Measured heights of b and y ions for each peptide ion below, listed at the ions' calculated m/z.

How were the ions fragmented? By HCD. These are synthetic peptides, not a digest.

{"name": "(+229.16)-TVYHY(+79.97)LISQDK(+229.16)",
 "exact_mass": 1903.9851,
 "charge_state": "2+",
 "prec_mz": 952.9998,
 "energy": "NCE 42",
 "data": [[331.218, 100, "b1+"], [376.276, 95, "y1+"], [430.286, 84, "b2+"], [487.223, 6, "b5++"], [491.303, 18, "y2+"], [593.350, 59, "b3+"], [619.361, 12, "y3+"], [706.393, 37, "y4+"], [730.409, 41, "b4+"], [819.477, 13, "y5+"], [932.561, 15, "y6+"], [973.438, 16, "b5+"], [1086.522, 5, "b6+"], [1175.591, 3, "y7+"], [1199.606, 2, "b7+"]]}

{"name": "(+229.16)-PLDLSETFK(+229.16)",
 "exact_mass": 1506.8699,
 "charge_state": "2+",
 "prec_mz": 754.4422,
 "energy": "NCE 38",
 "data": [[376.276, 46, "y1+"], [440.307, 20, "b2+"], [523.344, 17, "y2+"], [555.334, 100, "b3+"], [624.392, 25, "y3+"], [668.418, 18, "b4+"], [753.434, 13, "y4+"], [755.450, 19, "b5+"], [840.466, 25, "y5+"], [884.493, 17, "b6+"], [953.551, 45, "y6+"], [985.540, 13, "b7+"], [1068.578, 15, "y7+"], [1132.609, 5, "b8+"], [1181.661, 5, "y8+"]]}

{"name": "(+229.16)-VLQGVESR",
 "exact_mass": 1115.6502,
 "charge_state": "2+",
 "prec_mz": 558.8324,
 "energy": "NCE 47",
 "data": [[175.119, 64, "y1+"], [262.151, 100, "y2+"], [329.239, 71, "b1+"], [391.194, 6, "y3+"], [442.323, 39, "b2+"], [490.262, 3, "y4+"], [547.283, 11, "y5+"], [570.381, 30, "b3+"], [627.403, 61, "b4+"], [675.342, 8, "y6+"], [726.471, 11, "b5+"], [788.426, 16, "y7+"], [855.514, 4, "b6+"]]}

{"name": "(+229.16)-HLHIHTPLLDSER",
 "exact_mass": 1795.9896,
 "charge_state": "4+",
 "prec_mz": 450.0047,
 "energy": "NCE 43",
 "data": [[175.119, 85, "y1+"], [184.118, 6, "b1++"], [289.843, 11, "b5+++"], [304.162, 9, "y2+"], [309.190, 61, "b3++"], [323.526, 5, "b6+++"], [355.877, 2, "b7+++"], [365.732, 9, "b4++"], [367.229, 81, "b1+"], [391.194, 100, "y3+"], [434.261, 27, "b5++"], [480.313, 75, "b2+"], [484.785, 8, "b6++"], [506.221, 72, "y4+"], [533.311, 3, "b7++"], [617.372, 98, "b3+"], [619.305, 34, "y5+"], [730.456, 45, "b4+"], [732.389, 8, "y6+"], [829.441, 4, "y7+"]]}

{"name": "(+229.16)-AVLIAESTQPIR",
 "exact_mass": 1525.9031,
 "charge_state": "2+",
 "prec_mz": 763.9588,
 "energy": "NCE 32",
 "data": [[175.119, 52, "y1+"], [301.207, 98, "b1+"], [385.256, 27, "y3+"], [400.276, 100, "b2+"], [513.360, 95, "b3+"], [614.362, 8, "y5+"], [626.444, 69, "b4+"], [697.481, 40, "b5+"], [701.394, 51, "y6+"], [826.524, 44, "b6+"], [830.437, 24, "y7+"], [901.474, 78, "y8+"], [913.556, 19, "b7+"], [1014.558, 74, "y9+"], [1127.642, 85, "y10+"], [1142.662, 31, "b9+"], [1226.710, 66, "y11+"], [1352.799, 13, "b11+"]]}

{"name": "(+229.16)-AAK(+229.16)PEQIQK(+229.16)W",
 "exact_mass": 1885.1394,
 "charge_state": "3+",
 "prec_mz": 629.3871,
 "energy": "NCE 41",
 "data": [[205.097, 5, "y1+"], [301.207, 48, "b1+"], [365.255, 36, "b3++"], [372.244, 52, "b2+"], [478.302, 68, "b5++"], [542.332, 100, "b6++"], [562.355, 56, "y2+"], [598.874, 36, "b7++"], [662.903, 39, "b8++"], [690.414, 55, "y3+"], [729.502, 44, "b3+"], [757.958, 6, "y8++"], [793.477, 13, "y9++"], [803.498, 29, "y4+"], [931.556, 21, "y5+"], [955.598, 16, "b5+"], [1060.599, 8, "y6+"], [1083.656, 21, "b6+"], [1157.652, 84, "y7+"], [1196.740, 9, "b7+"], [1324.799, 10, "b8+"]]}

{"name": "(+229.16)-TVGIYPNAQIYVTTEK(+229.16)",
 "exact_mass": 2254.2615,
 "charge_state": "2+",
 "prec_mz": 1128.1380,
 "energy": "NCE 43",
 "data": [[331.218, 47, "b1+"], [376.276, 24, "y1+"], [430.286, 24, "b2+"], [487.308, 100, "b3+"], [505.318, 10, "y2+"], [600.392, 52, "b4+"], [606.366, 12, "y3+"], [707.414, 14, "y4+"], [763.455, 32, "b5+"], [806.482, 8, "y5+"], [969.545, 10, "y6+"], [974.551, 5, "b7+"], [1045.588, 4, "b8+"], [1082.630, 3, "y7+"], [1173.646, 4, "b9+"], [1286.731, 2, "b10+"]]}

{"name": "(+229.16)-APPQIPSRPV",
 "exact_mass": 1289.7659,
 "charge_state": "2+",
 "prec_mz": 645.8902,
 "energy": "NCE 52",
 "data": [[215.139, 68, "y2+"], [278.166, 4, "y5++"], [301.207, 100, "b1+"], [371.240, 6, "y3+"], [398.260, 24, "b2+"], [458.272, 4, "y4+"], [495.313, 2, "b3+"], [555.325, 31, "y5+"], [623.371, 19, "b4+"], [668.409, 8, "y6+"], [736.456, 2, "b5+"], [796.468, 4, "y7+"], [893.520, 8, "y8+"], [990.573, 6, "y9+"]]}

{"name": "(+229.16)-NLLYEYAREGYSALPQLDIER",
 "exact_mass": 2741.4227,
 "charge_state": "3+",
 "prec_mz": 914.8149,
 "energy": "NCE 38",
 "data": [[175.119, 87, "y1+"], [304.162, 9, "y2+"], [344.213, 46, "b1+"], [417.246, 100, "y3+"], [435.738, 11, "y7++"], [457.297, 39, "b2+"], [532.273, 13, "y4+"], [570.381, 39, "b3+"], [626.848, 13, "b8++"], [645.357, 8, "y5+"], [719.880, 2, "b10++"], [733.445, 18, "b4+"], [773.415, 5, "y6+"], [801.412, 5, "b11++"], [823.928, 3, "y14++"], [844.928, 20, "b12++"], [859.447, 5, "y15++"], [862.487, 35, "b5+"], [870.468, 56, "y7+"], [880.446, 44, "b13++"], [936.988, 42, "b14++"], [940.979, 22, "y16++"], [983.552, 12, "y8+"], [985.515, 2, "b15++"], [1005.500, 3, "y17++"], [1025.551, 12, "b6+"], [1049.544, 7, "b16++"], [1054.589, 8, "y9+"], [1087.032, 10, "y18++"], [1096.588, 7, "b7+"], [1141.621, 10, "y10+"], [1143.574, 13, "y19++"], [1163.599, 21, "b18++"], [1200.116, 7, "y20++"], [1284.663, 7, "b20++"], [1304.684, 4, "y11+"], [1361.706, 9, "y12+"], [1490.749, 7, "y13+"]]}

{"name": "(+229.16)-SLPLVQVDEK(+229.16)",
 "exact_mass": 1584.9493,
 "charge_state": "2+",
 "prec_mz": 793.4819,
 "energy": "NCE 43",
 "data": [[317.202, 100, "b1+"], [376.276, 26, "y1+"], [430.286, 53, "b2+"], [505.318, 37, "y2+"], [527.339, 8, "b3+"], [620.345, 14, "y3+"], [640.423, 21, "b4+"], [719.414, 10, "y4+"], [739.492, 9, "b5+"], [847.472, 8, "y5+"], [867.550, 5, "b6+"], [946.541, 6, "y6+"], [966.619, 1, "b7+"], [1059.625, 2, "y7+"], [1081.646, 2, "b8+"], [1156.677, 8, "y8+"], [1269.762, 1, "y9+"]]}

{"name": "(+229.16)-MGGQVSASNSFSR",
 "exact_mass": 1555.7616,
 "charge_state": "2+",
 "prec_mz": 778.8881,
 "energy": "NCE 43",
 "data": [[175.119, 100, "y1+"], [262.151, 10, "y2+"], [361.211, 44, "b1+"], [409.219, 9, "y3+"], [418.232, 17, "b2+"], [475.254, 19, "b3+"], [496.251, 9, "y4+"], [603.312, 93, "b4+"], [610.294, 10, "y5+"], [697.326, 13, "y6+"], [702.381, 36, "b5+"], [768.363, 10, "y7+"], [789.413, 36, "b6+"], [855.396, 22, "y8+"], [860.450, 18, "b7+"], [947.482, 10, "b8+"], [954.464, 15, "y9+"], [1196.565, 31, "y12+"], [1382.657, 21, "b12+"]]}